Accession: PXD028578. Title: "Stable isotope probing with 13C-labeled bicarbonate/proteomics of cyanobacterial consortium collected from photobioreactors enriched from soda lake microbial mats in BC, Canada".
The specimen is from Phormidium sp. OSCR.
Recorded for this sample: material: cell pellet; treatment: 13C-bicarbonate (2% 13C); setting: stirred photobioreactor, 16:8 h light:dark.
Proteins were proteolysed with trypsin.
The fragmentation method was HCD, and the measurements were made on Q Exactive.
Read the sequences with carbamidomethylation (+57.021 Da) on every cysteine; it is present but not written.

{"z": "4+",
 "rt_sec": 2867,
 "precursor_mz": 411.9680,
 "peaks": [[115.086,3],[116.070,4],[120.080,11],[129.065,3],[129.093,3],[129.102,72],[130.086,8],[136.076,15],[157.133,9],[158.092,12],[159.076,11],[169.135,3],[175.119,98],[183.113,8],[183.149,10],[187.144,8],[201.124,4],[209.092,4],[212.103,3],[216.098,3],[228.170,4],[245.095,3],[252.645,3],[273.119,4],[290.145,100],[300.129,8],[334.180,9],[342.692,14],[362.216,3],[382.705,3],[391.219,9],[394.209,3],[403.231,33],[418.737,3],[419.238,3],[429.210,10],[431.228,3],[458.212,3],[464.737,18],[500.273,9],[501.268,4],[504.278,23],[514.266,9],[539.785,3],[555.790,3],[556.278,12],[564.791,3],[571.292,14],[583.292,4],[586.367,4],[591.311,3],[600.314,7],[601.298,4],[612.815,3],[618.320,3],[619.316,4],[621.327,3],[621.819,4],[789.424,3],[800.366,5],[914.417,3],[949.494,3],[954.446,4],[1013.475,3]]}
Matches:
1. KVNEGRPM[+15.9949]VNTIDR (confidence 99%)
Modifications: oxidation on M8; Mass error: +0.9 ppm; Intensity explained: 57%; Cleavages seen: 9 of 13; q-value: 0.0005; Measured neutral mass: 1643.843 Da; Specificity: one end was not made by the enzyme; Stretches of unproven order: K1-V2, N3-R6
Peaks accounted for: 158.092 (y1-NH3); 175.119 (y1); 216.098 (internal NT); 228.170 (b2); 245.095 (internal PM[+15.9949]); 252.645 (y4(2+)); 273.119 (y2-NH3); 290.145 (y2); 334.180 (b6-NH3(2+)); 342.692 (b6(2+)); 382.705 (b7-NH3(2+)); 391.219 (b7(2+)); 403.231 (y3); 464.737 (b8(2+)); 504.278 (y4); 514.266 (b9(2+)); 571.292 (b10(2+)); 600.314 (y5-H2O); 601.298 (y5-NH3); 612.815 (b11-H2O(2+)); 618.320 (y5); 621.819 (b11(2+))